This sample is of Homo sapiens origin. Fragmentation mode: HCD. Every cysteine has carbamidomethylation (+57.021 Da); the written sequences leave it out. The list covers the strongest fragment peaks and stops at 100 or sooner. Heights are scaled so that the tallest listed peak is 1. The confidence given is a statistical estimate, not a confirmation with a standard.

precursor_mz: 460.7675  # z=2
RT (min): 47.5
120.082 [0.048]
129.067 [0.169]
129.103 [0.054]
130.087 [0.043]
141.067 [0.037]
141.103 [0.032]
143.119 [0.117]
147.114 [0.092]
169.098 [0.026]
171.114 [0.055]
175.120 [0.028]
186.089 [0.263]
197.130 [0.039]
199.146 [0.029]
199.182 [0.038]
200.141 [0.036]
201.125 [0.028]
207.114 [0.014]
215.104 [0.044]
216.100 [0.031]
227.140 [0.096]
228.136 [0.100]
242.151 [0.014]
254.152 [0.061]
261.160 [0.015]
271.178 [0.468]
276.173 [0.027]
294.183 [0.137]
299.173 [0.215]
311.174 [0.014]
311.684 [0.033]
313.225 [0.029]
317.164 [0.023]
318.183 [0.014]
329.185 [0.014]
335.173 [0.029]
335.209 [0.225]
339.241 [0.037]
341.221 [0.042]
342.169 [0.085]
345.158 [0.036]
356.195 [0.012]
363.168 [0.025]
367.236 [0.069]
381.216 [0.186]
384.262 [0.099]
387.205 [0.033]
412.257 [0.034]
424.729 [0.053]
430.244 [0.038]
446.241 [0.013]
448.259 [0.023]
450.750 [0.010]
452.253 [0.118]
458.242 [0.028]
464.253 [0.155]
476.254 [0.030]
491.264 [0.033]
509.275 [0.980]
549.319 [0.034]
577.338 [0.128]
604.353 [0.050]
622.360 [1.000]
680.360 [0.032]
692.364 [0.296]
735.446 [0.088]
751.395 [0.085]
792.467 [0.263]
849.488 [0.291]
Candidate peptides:
1) AGGLLGASFK	confident, 99%
Modifications: none
Molecular formula: C42H69N11O12
Calculated mass: 919.5127 Da
Precursor mass error: +8.4 ppm
Bonds covered: 9 of 9
Organism: Homo sapiens
Measured neutral mass: 919.520 Da
Order taken from the database: none
Annotated peaks: 120.08: immonium F; 129.07: b(2); 129.10: y(1)-H2O; 130.09: y(1)-NH3; 143.12: internal GL-CO; 147.11: y(1); 171.11: internal GL; 186.09: b(3); 216.10: internal GAS; 228.14: internal GGL; 242.15: internal LGA; 271.18: a(4); 276.17: y(2)-H2O; 294.18: y(2); 299.17: b(4); 311.68: y(6)++; 329.19: internal LGAS; 341.22: internal GGLL; 363.17: internal GASF; 381.22: y(3); 384.26: a(5); 412.26: b(5); 452.25: y(4); 491.26: y(5)-H2O; 509.28: y(5); 604.35: y(6)-H2O; 622.36: y(6); 735.45: y(7); 792.47: y(8); 849.49: y(9)